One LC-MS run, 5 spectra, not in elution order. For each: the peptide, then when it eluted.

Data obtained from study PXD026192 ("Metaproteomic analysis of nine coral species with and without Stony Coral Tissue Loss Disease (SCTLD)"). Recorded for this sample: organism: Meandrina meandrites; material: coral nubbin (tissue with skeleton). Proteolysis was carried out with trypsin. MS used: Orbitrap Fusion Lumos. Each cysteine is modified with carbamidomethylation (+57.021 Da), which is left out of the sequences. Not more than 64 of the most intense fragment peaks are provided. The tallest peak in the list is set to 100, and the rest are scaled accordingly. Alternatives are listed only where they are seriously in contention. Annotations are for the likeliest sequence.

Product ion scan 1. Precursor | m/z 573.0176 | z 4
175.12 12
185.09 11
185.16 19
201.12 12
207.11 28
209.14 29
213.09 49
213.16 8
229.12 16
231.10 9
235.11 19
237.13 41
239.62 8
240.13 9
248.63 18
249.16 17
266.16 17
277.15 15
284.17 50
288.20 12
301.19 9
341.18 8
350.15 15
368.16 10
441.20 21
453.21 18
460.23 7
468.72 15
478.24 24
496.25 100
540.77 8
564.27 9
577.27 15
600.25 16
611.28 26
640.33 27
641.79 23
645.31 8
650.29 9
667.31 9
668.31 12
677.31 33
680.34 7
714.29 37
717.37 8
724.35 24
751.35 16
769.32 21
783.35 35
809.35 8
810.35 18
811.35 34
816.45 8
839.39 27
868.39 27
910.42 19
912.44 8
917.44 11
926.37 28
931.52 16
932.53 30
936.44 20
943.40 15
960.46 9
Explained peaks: 284.17 -> y2 +HK, 496.25 -> y4 +PD, 248.63 -> y4^2+, 611.28 -> y5 +D, 839.39 -> y7 +DL, 936.44 -> y8 +P, 468.72 -> y8^2+, 237.13 -> b2 +HV, 453.21 -> b4 +TD, 600.25 -> b5 +M[Oxidation], 714.29 -> b6 +N, 811.35 -> b7 +P, 926.37 -> b8 +D, 577.27 -> b10^2+ +KV, 641.79 -> b11^2+ +E, 677.31 -> b12^2+ +A, 783.35 -> b14^2+ +PD, 266.16 -> y2-18, 478.24 -> y4-18, 239.62 -> y4-18^2+, 910.42 -> y16-17^2+, 650.29 -> b6-64, 668.31 -> b12-18^2+, 209.14 -> a2, 185.09 -> internal PD-28, 201.12 -> internal VT, 213.09 -> internal PD, 229.12 -> internal VE, 341.18 -> internal PDK, 350.15 -> internal PDH, 441.20 -> internal PDLD, 640.33 -> internal PDKVEA
Ranking: {"HVTDM[Oxidation]NPDKVEAPDLDPDHK": "high, 99%"}
tR = 28.6 min

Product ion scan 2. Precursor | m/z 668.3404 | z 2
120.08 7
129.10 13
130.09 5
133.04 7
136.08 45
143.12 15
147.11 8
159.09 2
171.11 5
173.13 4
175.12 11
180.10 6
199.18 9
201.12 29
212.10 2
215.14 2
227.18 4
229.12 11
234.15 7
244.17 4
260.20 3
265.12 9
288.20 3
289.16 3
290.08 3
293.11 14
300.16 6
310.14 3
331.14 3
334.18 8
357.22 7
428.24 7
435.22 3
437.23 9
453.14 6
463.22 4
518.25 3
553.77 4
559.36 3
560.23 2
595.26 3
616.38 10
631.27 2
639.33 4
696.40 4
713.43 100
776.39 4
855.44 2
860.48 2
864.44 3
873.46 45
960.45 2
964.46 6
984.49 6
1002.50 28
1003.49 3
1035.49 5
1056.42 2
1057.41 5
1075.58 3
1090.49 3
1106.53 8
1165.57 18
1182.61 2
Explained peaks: 175.12 -> y1 +R, 288.20 -> y2 +L, 559.36 -> y5 +GTI, 616.38 -> y6 +G, 713.43 -> y7 +P, 357.22 -> y7^2+, 873.46 -> y8 +C, 437.23 -> y8^2+, 1002.50 -> y9 +E, 1165.57 -> y10 +Y, 171.11 -> b2 +GI, 334.18 -> b3 +Y, 463.22 -> b4 +E, 696.40 -> y7-17, 855.44 -> y8-18, 984.49 -> y9-18, 143.12 -> a2, 435.22 -> a4, 199.18 -> internal IL-28, 212.10 -> internal PGG, 215.14 -> internal TI, 227.18 -> internal IL, 265.12 -> internal YE-28, 290.08 -> internal EC, 293.11 -> internal YE, 453.14 -> internal YEC, 133.04 -> immonium C(cam), 136.08 -> immonium Y
Ranking: {"GIYECPGGTILR": "high, 99%"}
tR = 40.2 min

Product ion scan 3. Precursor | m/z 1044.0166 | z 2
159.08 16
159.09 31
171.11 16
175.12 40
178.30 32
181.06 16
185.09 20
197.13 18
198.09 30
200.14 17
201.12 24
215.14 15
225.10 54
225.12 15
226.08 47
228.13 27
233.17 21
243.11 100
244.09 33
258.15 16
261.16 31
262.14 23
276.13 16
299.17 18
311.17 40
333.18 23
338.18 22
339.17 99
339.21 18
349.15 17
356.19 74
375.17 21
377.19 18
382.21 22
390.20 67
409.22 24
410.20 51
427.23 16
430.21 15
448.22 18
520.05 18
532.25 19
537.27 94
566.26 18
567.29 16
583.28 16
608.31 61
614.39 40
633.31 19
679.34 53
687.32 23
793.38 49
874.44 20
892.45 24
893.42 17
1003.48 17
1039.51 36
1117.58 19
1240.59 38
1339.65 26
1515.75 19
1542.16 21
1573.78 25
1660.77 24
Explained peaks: 262.14 -> y2 +DK, 333.18 -> y3 +A, 390.20 -> y4 +G, 537.27 -> y5 +F, 608.31 -> y6 +A, 679.34 -> y7 +A, 793.38 -> y8 +N, 892.45 -> y9 +V, 1039.51 -> y10 +F, 1240.59 -> y12 +NS, 1339.65 -> y13 +V, 1573.78 -> y15 +SF, 243.11 -> b2 +QN, 356.19 -> b3 +L, 427.23 -> b4 +A, 874.44 -> y9-18, 225.10 -> b2-18, 226.08 -> b2-17, 338.18 -> b3-18, 339.17 -> b3-17, 409.22 -> b4-18, 410.20 -> b4-17, 583.28 -> b6-18, 159.08 -> internal AS, 200.14 -> internal NL-28, 228.13 -> internal NL, 244.09 -> internal GAD, 276.13 -> internal AFG, 299.17 -> internal NLA, 349.15 -> internal NSF, 448.22 -> internal SFVN
Ranking: {"QNLASSFVNSFVNAAFGADK": "high, 99%"}
tR = 70.3 min

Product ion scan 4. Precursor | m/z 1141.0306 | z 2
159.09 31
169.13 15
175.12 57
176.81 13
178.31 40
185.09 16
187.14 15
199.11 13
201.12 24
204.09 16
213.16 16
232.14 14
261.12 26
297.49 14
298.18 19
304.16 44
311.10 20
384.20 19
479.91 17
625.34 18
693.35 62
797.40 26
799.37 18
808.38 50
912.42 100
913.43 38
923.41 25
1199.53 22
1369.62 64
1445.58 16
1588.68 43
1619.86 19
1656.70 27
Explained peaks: 175.12 -> y1 +R, 304.16 -> y2 +E, 693.35 -> y5 +FIE, 808.38 -> y6 +D, 923.41 -> y7 +D, 1199.53 -> y9 +FE, 1369.62 -> y11 +GI, 1656.70 -> y14 +GDD, 625.34 -> b5, 797.40 -> b7 +GD, 912.42 -> b8 +D, 1588.68 -> b14
Ranking: {"[Gln->pyro-Glu]-QLPFRGDDGIFEDDFIEER": "high, 99%"}
tR = 67.9 min

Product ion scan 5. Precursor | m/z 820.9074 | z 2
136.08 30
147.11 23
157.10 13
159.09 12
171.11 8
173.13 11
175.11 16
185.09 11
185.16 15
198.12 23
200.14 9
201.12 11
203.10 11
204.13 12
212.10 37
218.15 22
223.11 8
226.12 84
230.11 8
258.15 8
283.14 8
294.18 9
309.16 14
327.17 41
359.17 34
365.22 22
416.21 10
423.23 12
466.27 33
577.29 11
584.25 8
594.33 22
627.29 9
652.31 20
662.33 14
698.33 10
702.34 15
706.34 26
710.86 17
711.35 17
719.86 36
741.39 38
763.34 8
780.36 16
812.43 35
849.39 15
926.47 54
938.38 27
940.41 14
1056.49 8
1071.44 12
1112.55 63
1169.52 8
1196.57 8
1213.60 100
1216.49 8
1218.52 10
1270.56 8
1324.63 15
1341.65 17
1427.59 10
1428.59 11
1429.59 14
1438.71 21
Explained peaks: 147.11 -> y1 +K, 218.15 -> y2 +A, 365.22 -> y3 +F, 466.27 -> y4 +T, 594.33 -> y5 +Q, 741.39 -> y6 +F, 812.43 -> y7 +A, 926.47 -> y8 +N, 1112.55 -> y9 +W, 1213.60 -> y10 +T, 1341.65 -> y11 +Q, 1438.71 -> y12 +P, 719.86 -> y12^2+, 203.10 -> b2 +TT, 200.14 -> y2-18, 201.12 -> y2-17, 577.29 -> y5-17, 1196.57 -> y10-17, 1324.63 -> y11-17, 662.33 -> y11-18^2+, 710.86 -> y12-18^2+, 711.35 -> y12-17^2+, 185.09 -> b2-18, 175.11 -> a2, 198.12 -> internal PQ-28, 212.10 -> internal QT-18, 226.12 -> internal PQ, 230.11 -> internal QT, 309.16 -> internal TPQ-18, 327.17 -> internal TPQ, 627.29 -> internal PQTWN, 698.33 -> internal PQTWNA, 159.09 -> immonium W
Ranking: {"TTPQTWNAFQTFAK": "high, 99%"}
tR = 49.7 min